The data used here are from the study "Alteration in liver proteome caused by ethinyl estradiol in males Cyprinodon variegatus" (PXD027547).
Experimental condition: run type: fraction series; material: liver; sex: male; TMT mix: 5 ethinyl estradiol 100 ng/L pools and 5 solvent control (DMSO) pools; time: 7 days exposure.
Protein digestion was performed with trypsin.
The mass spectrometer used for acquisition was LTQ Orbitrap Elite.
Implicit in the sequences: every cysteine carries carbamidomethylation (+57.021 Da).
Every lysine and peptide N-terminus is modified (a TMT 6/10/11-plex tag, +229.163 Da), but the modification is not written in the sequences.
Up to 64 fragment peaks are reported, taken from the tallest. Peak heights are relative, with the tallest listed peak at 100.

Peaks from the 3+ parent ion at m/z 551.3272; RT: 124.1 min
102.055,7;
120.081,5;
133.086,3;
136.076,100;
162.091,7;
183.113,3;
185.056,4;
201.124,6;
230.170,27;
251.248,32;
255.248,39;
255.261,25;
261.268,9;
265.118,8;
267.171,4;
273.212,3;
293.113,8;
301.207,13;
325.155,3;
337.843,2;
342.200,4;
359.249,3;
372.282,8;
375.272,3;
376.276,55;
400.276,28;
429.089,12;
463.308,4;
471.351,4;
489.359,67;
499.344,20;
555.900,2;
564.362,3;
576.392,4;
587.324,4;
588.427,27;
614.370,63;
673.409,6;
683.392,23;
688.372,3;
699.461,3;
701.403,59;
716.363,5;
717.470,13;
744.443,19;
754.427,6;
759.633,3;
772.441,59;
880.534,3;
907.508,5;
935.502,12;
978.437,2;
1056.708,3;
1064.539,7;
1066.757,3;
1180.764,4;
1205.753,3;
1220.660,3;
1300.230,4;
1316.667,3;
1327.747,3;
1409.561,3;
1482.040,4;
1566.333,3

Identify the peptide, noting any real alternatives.
AVVDSAYEVIK
Posterior probability: 99%

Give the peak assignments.
* 376.276 = y1
* 489.359 = y2
* 588.427 = y3
* 717.470 = y4
* 880.534 = y5
* 301.207 = b1
* 400.276 = b2
* 499.344 = b3
* 614.370 = b4
* 701.403 = b5
* 772.441 = b6
* 935.502 = b7
* 1064.539 = b8
* 359.249 = y1-NH3
* 699.461 = y4-H2O
* 683.392 = b5-H2O
* 754.427 = b6-H2O
* 273.212 = a1
* 372.282 = a2
* 471.351 = a3
* 673.409 = a5
* 744.443 = a6
* 907.508 = a7
* 265.118 = int YE-CO
* 293.113 = int YE
* 342.200 = int EVI
* 102.055 = imm(E)
* 136.076 = imm(Y)
* 230.170 = whole tag

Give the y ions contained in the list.
y1, y2, y3, y4 and y5.

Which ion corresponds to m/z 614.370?
At m/z 614.370: b4, corresponding to the first 4 residues (AVVD), charge 1+.

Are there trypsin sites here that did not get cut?
The peptide contains none.